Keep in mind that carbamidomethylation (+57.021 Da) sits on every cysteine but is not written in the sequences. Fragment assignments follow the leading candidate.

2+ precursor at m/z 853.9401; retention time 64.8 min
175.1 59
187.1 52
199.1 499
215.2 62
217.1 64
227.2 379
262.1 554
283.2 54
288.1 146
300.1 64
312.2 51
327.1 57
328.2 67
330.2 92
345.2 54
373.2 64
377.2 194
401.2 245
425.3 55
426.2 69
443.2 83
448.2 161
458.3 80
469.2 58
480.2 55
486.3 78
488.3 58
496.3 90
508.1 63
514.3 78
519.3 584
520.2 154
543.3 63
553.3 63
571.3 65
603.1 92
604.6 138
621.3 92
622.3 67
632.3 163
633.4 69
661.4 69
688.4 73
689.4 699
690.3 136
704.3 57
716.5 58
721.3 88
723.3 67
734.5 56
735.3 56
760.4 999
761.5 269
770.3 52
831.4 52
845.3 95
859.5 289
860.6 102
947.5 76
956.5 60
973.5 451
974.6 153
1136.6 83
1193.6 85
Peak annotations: 175.1 = y1 +R | 262.1 = y2 +S | 377.2 = y3 +D | 448.2 = y4 +A | 519.3 = y5 +A | 632.3 = y6 +I | 689.4 = y7 +G | 760.4 = y8 +A | 859.5 = y9 +V | 973.5 = y10 +N | 1136.6 = y11 +Y | 1193.6 = y12 +G | 227.2 = b2 +IL | 328.2 = b3 +T | 443.2 = b4 +D | 514.3 = b5 +A | 571.3 = b6 +G | 734.5 = b7 +Y | 947.5 = b9 +NV | 956.5 = y10-NH3 | 425.3 = b4-H2O | 426.2 = b4-NH3 | 496.3 = b5-H2O | 553.3 = b6-H2O | 716.5 = b7-H2O | 831.4 = b8-NH3 | 199.1 = a2 | 300.1 = a3 | 486.3 = a5 | 543.3 = a6 | 845.3 = prec-H2O^2+ | 520.2 = y5 iso1 | 633.4 = y6 iso1 | 690.3 = y7 iso1 | 761.5 = y8 iso1 | 860.6 = y9 iso1 | 974.6 = y10 iso1
First choice: ILTDAGYNVAGIAADSR (confidence 0.99)
PTMs: none; Calculated mass: 1705.8635 Da; Error: +1.2 ppm; Share of listed intensity explained: 77%; Measured neutral mass: 1705.866 Da; Order not shown by the fragments: none

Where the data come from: The study's record names Rhizobium sp. Leaf68 and Sphingomonas sp. Leaf257. The peptides result from digestion with trypsin. Instrument and fragmentation method: Orbitrap Fusion, HCD. Low-resolution MS/MS; allow 0.5 m/z on fragment masses.